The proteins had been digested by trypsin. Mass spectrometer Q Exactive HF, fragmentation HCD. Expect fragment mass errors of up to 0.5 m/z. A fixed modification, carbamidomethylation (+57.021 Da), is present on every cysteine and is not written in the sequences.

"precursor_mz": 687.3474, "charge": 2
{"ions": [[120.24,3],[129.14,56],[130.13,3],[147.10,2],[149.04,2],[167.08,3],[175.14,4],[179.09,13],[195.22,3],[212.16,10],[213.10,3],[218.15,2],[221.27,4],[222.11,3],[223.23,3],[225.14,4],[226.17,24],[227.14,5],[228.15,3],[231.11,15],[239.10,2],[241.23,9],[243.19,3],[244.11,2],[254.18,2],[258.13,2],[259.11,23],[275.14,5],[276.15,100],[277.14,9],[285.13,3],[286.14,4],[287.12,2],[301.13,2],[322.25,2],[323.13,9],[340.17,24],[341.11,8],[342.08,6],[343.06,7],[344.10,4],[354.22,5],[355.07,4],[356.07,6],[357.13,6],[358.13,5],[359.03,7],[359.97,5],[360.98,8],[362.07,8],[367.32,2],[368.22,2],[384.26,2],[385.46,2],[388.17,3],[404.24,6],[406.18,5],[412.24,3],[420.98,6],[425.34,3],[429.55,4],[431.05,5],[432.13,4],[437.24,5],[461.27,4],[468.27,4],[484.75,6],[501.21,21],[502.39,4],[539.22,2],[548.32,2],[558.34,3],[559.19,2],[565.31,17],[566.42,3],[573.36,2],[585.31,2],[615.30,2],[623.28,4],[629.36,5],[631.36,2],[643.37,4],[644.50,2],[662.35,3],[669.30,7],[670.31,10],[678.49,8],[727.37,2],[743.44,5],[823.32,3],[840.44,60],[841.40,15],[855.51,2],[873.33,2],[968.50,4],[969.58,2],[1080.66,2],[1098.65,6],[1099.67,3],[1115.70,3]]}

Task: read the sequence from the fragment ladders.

Since the precursor at m/z 687.3474 has charge 2+, its neutral mass is 1372.680 Da.

y-ion series, C-terminus onward, starting at 19.018 (water plus a proton):
y1 179.09: +160.07 = C(+57.02)
y2 276.15: +97.06 = P
y3 404.24: +128.09 = K/Q
y4 501.21: +96.97 = P
y5 629.36: +128.15 = K/Q
y6 743.44: +114.08 = N
y7 840.44: +97.00 = P
y8 968.50: +128.06 = K/Q
y9 1115.70: +147.20 = F
Gap between the last y ion and the whole peptide (MH+): 257.99 = perhaps E + E

Reading from the N-terminal end, the b series starts at a proton (1.007):
b2 259.11: +258.10 = perhaps E + E
b3 406.18: +147.07 = F
b5 631.36: +225.18 = tentatively K/Q + P, order unknown
b? 1098.65: +467.29 = an open gap
From the final b ion to the whole peptide (MH+ minus water): 257.03 = tentatively A + W, or C(+57.02) + P, or E + K/Q, or R + T, order unknown

Sequence with mass gaps: [258.10 Da]F(K/Q)PN(K/Q)P(K/Q)PC.

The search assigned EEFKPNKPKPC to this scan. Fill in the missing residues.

The gap of 258.10 is EE, calculated 258.085.
Its calculated mass is 1372.681 Da, and the precursor gives 1372.680.

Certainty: 99%
Peak labels: {"179.09": "y(1)", "231.11": "a(2)", "241.23": "b(2)-H2O", "258.13": "y(2)-H2O", "259.11": "b(2)", "276.15": "y(2)", "388.17": "b(3)-H2O", "404.24": "y(3)", "406.18": "b(3)", "501.21": "y(4)", "502.39": "y(4) isotope", "629.36": "y(5)", "631.36": "b(5)", "727.37": "b(6)-H2O", "743.44": "y(6)", "840.44": "y(7)", "841.40": "y(7) isotope", "855.51": "b(7)-H2O", "968.50": "y(8)", "969.58": "y(8) isotope", "1080.66": "b(9)-H2O", "1098.65": "b(9)", "1099.67": "b(9) isotope", "1115.70": "y(9)"}